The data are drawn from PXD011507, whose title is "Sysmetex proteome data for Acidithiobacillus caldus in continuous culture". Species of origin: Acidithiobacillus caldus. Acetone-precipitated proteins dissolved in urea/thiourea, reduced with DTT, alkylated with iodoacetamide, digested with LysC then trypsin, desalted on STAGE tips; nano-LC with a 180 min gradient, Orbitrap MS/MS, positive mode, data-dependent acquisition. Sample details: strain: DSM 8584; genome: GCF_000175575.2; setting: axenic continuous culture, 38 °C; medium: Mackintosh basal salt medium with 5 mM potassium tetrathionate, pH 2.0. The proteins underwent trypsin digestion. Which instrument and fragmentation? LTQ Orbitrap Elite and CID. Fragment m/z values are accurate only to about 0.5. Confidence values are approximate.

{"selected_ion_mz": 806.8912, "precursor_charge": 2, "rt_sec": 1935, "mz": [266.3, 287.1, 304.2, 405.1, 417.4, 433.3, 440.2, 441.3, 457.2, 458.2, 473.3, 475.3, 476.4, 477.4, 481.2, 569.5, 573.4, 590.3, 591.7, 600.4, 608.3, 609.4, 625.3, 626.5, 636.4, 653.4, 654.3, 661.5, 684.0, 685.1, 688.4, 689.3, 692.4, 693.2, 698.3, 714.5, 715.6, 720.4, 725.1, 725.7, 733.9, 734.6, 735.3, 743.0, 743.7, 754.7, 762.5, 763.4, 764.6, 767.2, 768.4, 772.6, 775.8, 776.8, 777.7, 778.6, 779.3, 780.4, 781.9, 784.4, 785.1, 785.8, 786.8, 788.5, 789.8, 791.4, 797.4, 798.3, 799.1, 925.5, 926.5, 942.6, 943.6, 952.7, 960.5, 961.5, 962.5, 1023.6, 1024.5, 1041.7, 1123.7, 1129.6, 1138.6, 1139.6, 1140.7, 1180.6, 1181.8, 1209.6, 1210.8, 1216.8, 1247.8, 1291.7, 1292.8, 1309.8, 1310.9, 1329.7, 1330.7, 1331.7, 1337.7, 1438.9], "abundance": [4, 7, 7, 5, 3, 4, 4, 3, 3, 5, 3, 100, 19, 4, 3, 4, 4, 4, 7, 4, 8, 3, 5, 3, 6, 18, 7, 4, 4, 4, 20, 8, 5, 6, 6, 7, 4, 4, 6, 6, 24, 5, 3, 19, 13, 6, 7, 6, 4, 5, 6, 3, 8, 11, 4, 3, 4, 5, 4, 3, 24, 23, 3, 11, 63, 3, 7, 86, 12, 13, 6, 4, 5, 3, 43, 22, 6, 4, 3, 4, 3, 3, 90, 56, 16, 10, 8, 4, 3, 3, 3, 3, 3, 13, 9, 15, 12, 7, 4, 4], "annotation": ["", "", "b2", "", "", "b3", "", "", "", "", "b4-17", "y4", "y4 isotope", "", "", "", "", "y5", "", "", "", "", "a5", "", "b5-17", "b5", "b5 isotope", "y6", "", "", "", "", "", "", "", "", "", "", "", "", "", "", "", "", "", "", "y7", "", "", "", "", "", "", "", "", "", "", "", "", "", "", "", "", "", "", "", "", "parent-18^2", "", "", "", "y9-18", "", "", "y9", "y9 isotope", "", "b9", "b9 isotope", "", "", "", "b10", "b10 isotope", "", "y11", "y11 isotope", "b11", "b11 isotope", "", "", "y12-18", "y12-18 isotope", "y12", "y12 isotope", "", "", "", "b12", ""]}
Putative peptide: FREGYPTTADAQTR
Estimated confidence: 0.99
PTMs: none
Theoretical neutral mass: 1611.7641 Da
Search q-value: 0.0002
Precursor neutral mass: 1611.768 Da